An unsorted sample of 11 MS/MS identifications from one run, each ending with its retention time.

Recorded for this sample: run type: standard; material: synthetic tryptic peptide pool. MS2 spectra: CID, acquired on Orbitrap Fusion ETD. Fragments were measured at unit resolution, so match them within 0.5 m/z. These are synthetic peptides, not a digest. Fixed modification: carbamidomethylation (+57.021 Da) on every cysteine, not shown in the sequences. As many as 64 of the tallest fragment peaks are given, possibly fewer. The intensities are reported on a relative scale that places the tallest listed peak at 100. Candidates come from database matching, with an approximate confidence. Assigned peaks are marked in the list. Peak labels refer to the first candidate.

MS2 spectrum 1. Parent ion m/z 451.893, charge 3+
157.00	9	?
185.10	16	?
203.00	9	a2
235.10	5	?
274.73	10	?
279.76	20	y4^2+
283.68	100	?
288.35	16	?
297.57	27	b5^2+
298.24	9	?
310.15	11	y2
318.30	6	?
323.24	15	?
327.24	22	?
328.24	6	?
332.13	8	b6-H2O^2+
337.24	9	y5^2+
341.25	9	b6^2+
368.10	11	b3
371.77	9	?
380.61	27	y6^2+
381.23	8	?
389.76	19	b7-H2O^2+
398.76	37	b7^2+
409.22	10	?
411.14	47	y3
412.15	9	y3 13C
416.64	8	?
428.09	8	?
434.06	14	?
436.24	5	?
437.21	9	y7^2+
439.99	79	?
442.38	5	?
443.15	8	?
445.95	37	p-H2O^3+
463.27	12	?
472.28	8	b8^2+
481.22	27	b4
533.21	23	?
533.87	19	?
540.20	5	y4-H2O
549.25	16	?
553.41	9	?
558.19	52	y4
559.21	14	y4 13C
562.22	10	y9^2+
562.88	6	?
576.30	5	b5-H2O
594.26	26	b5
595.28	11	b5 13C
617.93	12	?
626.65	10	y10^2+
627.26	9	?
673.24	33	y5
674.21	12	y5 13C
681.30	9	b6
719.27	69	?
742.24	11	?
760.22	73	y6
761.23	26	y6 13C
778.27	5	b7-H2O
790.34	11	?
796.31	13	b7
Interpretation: TEHLLSDFTYK
Confidence in the match: confident, 99%
Could also be: n/a
RT: 34.0 min

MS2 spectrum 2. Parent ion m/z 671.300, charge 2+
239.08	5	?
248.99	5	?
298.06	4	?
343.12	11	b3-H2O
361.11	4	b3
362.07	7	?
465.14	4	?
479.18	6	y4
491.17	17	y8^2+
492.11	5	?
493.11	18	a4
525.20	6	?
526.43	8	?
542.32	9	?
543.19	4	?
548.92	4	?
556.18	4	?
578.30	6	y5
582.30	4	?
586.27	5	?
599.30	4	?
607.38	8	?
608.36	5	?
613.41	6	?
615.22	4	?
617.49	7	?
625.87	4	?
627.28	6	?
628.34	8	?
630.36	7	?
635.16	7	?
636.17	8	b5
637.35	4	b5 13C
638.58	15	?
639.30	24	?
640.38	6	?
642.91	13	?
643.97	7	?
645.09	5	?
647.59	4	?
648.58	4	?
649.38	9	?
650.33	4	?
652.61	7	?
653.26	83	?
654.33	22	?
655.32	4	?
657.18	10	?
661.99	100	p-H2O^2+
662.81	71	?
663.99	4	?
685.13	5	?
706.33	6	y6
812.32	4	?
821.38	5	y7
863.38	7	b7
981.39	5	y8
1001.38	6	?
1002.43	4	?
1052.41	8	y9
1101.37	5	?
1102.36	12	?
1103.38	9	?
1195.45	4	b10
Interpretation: CEACDKVFGQK
Confidence in the match: confident, 99%
Could also be: n/a
RT: 19.3 min

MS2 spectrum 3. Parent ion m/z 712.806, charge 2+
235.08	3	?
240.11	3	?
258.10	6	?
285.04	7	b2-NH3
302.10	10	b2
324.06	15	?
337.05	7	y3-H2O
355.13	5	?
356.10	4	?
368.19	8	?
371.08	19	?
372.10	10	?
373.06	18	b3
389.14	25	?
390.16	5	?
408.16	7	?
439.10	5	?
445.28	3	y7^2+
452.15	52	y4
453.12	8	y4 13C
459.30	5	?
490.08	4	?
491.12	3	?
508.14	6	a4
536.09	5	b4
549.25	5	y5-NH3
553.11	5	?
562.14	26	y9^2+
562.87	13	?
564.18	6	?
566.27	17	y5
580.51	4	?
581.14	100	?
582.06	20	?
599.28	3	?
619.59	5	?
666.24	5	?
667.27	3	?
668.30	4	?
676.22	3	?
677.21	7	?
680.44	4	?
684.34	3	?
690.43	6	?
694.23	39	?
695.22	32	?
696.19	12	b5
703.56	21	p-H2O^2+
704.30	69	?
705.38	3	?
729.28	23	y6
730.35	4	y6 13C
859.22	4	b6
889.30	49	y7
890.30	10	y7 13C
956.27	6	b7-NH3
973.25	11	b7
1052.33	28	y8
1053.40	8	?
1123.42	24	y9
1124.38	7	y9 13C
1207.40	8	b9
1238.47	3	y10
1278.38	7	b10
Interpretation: WDAYCYNPHAK
Confidence in the match: confident, 99%
Could also be: n/a
RT: 25.2 min

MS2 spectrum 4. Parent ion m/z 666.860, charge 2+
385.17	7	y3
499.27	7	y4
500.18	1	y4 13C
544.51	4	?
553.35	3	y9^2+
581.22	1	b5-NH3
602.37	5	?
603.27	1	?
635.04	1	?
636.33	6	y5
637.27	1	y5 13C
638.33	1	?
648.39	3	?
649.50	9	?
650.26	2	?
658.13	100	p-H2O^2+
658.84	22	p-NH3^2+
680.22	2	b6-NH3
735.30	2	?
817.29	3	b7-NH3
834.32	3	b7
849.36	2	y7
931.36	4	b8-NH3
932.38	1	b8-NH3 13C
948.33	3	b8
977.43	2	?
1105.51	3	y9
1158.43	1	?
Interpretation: QVQQNVHNPIR
Confidence in the match: confident, 99%
Could also be: n/a
RT: 17.0 min

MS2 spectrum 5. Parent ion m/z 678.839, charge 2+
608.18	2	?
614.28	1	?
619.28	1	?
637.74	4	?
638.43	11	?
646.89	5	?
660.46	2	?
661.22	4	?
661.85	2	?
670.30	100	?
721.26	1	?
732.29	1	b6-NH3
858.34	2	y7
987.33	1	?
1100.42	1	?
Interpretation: QQLEHIM(ox)ATNR
Confidence in the match: confident, 99%
Could also be: n/a
RT: 16.6 min

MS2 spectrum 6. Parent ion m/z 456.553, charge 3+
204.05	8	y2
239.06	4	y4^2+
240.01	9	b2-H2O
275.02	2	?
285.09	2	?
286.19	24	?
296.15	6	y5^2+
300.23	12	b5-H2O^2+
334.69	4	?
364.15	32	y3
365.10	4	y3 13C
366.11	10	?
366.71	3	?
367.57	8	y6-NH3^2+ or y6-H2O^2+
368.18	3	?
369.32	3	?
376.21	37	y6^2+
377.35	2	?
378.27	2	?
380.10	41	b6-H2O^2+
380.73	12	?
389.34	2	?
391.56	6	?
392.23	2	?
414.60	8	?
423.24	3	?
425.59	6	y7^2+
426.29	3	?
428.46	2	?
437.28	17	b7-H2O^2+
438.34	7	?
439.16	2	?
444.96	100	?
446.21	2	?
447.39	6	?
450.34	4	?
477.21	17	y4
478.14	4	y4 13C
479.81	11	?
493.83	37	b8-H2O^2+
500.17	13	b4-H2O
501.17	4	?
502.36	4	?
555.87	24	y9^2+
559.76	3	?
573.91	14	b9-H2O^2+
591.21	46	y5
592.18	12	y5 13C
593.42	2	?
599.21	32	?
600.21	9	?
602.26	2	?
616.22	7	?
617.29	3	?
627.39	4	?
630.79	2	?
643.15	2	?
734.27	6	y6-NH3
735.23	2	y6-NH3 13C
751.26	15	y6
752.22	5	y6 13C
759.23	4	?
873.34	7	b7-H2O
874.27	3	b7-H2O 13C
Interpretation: EKPYVCNLCGK
Confidence in the match: fairly confident, 95%
Could also be: EKPYVCNICGK (doubtful, 5%)
RT: 21.5 min

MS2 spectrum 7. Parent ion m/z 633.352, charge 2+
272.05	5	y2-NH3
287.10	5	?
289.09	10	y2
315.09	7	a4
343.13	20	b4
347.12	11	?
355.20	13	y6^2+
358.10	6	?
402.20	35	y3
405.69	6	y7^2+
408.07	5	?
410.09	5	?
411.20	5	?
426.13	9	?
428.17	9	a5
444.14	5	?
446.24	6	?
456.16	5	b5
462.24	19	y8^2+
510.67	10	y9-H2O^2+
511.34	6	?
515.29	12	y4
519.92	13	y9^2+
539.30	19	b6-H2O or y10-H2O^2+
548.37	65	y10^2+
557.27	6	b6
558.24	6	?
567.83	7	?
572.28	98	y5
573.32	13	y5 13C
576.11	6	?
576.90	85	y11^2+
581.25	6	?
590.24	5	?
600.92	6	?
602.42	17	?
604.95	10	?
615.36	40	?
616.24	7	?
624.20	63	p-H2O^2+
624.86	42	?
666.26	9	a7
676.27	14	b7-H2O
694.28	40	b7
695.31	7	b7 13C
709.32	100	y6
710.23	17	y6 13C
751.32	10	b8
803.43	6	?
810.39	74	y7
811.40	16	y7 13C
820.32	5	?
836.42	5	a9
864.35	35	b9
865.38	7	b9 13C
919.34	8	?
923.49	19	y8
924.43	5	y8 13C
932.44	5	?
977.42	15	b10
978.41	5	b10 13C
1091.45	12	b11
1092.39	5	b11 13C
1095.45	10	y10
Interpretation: IGGDLTHGIINR
Confidence in the match: confident, 99%
Could also be: n/a
RT: 30.5 min

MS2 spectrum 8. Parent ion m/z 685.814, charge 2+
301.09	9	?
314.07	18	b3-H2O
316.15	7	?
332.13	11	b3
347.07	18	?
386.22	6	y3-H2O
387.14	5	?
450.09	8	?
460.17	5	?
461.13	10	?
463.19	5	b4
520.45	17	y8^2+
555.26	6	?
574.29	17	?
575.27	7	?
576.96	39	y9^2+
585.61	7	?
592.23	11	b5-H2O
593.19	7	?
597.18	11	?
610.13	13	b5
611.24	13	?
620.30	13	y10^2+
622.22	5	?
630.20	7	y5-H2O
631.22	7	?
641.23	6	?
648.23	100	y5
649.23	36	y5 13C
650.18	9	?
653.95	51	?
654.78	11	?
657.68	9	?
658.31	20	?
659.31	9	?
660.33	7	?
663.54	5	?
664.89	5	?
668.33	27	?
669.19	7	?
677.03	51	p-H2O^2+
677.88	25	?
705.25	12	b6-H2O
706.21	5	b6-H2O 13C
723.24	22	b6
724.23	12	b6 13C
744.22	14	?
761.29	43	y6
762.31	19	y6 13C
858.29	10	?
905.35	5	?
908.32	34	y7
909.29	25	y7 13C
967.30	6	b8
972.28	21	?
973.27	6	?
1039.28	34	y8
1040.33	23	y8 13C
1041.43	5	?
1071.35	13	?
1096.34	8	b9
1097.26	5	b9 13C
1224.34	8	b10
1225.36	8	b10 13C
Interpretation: MSIMM(ox)LPM(ox)EQK
Confidence in the match: fairly confident, 95%
Could also be: n/a
RT: 37.1 min

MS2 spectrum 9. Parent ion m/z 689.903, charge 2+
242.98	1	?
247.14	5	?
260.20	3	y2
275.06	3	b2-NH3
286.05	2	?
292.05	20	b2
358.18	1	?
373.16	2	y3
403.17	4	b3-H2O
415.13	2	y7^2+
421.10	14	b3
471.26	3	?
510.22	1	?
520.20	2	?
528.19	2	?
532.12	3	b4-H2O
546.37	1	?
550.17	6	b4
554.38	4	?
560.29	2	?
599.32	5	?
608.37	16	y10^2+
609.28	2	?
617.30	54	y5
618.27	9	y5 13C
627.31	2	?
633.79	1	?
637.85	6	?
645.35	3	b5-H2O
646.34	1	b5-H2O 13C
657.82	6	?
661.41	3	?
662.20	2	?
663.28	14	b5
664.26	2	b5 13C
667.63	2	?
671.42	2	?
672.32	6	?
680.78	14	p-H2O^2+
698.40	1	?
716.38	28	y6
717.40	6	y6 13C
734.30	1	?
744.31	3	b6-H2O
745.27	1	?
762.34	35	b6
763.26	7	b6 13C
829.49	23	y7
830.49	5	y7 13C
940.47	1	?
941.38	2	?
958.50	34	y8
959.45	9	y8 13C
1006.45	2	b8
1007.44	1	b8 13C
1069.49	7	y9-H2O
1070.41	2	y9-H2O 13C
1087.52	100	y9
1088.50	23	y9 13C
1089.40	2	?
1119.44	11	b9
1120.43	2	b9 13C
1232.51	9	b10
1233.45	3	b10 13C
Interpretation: YKEELVPFLLK
Confidence in the match: confident, 99%
Could also be: n/a
RT: 45.2 min

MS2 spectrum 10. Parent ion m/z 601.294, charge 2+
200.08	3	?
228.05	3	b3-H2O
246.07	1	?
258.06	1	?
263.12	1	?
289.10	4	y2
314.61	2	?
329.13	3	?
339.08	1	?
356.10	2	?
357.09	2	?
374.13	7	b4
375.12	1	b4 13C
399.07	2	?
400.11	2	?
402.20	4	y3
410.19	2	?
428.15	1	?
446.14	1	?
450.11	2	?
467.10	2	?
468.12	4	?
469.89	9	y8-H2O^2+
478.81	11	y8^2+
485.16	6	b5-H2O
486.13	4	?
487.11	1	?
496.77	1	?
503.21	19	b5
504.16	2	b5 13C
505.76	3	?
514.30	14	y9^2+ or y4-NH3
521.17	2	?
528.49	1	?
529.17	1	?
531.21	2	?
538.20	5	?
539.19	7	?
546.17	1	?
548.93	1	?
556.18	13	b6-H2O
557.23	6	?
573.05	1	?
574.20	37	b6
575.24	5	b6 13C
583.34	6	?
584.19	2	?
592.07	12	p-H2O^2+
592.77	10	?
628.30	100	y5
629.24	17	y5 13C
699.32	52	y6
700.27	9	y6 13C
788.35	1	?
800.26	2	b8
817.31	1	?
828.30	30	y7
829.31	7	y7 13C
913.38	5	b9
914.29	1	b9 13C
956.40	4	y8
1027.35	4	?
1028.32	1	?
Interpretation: SSAQEAPELNR
Confidence in the match: confident, 99%
Could also be: n/a
RT: 18.4 min

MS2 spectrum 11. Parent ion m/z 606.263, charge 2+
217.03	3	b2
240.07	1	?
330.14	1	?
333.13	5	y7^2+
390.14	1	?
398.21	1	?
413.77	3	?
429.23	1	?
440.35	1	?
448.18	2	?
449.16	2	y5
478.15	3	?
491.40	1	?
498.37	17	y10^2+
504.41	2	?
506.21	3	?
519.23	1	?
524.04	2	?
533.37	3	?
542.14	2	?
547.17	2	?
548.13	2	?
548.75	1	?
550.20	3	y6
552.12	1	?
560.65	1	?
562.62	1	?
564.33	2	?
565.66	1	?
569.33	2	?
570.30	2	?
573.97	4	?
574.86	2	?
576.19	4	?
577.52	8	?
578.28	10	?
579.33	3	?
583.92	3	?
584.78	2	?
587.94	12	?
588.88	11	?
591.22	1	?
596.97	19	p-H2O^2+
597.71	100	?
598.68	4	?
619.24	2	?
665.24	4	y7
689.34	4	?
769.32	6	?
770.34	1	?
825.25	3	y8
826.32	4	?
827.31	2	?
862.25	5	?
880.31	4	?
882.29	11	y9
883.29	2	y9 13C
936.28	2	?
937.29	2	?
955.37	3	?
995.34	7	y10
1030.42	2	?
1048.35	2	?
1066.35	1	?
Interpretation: SELGCDTGSTGK
Confidence in the match: confident, 99%
Could also be: n/a
RT: 14.7 min